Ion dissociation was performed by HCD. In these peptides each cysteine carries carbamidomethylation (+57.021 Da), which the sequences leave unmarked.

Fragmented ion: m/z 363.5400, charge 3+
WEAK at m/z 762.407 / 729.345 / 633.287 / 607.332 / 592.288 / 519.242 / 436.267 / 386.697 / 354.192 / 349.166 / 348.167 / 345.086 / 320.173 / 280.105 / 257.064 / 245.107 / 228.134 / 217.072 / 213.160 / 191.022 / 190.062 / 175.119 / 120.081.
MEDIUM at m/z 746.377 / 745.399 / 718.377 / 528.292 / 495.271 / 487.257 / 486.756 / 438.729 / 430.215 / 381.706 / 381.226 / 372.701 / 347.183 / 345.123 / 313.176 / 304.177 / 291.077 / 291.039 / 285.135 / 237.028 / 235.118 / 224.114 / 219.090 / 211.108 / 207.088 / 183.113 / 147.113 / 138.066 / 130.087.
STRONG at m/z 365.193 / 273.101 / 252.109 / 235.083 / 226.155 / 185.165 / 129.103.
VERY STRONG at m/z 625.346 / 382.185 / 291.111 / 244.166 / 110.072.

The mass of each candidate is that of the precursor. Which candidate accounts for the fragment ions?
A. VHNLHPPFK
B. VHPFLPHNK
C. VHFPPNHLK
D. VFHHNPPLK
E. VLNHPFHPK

Candidate E. Matched b and y ions: 4 for A, 2 for B, 2 for C, 2 for D and 11 for E.

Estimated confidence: near certain
Fragment ions: y1 = 147.113, y2 = 244.166, y3 = 381.226, y4 = 528.292, y5 = 625.346, y5++ = 313.176, y6 = 762.407, y6++ = 381.706, y7++ = 438.729, y8++ = 495.271, b2 = 213.160, y1-H2O = 129.103, y1-NH3 = 130.087, y2-H2O = 226.155, y7-NH3++ = 430.215, y8-NH3++ = 486.756, a2 = 185.165, NH-CO internal = 224.114, LN internal = 228.134, HP internal = 235.118, NH internal = 252.109, FH internal = 285.135, LNH internal = 365.193, HPF internal = 382.185, imm H = 110.072, imm F = 120.081, y8-NH3++ M+1 = 487.257